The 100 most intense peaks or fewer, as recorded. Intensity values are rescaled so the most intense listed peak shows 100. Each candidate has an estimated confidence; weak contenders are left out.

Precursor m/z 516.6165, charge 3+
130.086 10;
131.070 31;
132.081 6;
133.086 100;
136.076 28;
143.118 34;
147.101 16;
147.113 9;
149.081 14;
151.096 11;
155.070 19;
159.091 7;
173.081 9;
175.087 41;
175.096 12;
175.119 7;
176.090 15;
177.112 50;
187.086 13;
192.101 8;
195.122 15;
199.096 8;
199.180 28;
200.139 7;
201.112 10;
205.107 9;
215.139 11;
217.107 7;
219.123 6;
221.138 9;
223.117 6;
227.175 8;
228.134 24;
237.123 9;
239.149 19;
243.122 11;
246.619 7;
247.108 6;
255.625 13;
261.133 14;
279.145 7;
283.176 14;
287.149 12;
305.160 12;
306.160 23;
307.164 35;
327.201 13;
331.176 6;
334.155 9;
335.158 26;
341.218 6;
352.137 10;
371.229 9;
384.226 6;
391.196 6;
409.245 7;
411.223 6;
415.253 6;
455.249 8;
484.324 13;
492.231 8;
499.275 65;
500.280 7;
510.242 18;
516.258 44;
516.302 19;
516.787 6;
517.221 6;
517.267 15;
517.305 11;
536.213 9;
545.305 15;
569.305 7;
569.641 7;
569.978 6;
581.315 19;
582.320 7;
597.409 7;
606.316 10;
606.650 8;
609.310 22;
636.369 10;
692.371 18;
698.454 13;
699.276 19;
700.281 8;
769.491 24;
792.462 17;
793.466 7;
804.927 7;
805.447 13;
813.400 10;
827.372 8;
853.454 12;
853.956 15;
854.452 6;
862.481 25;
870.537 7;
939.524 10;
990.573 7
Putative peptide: RHESVFGVNLYVK
Chance of being right: 99%
PTMs: none
Molecular formula: C71H110N20O19
Calculated mass: 1546.8256 Da
Error: +1.3 ppm
Explained intensity: 15%
Backbone bonds with an ion: 7 of 12
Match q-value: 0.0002
Protein: Polyadenylate-binding protein (pAbp, P21187)
Species: Drosophila melanogaster
Observed mass: 1546.828 Da
Fragment ions: y1-NH3 at 130.086, immonium Y at 136.076, y1 at 147.113, b4-H2O²⁺ at 246.619, b4-NH3²⁺ at 247.108, b4²⁺ at 255.625, b5²⁺ at 305.160, y3 at 409.245, b4-H2O at 492.231, b4 at 510.242, a5 at 581.315, a5+i at 582.320, b5 at 609.310, y5 at 636.369, y7 at 792.462, y7+i at 793.466, b7 at 813.400, y8 at 939.524

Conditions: This one is from Drosophila melanogaster. The digestion used trypsin. Acquisition details: instrument Orbitrap Eclipse, fragmentation HCD.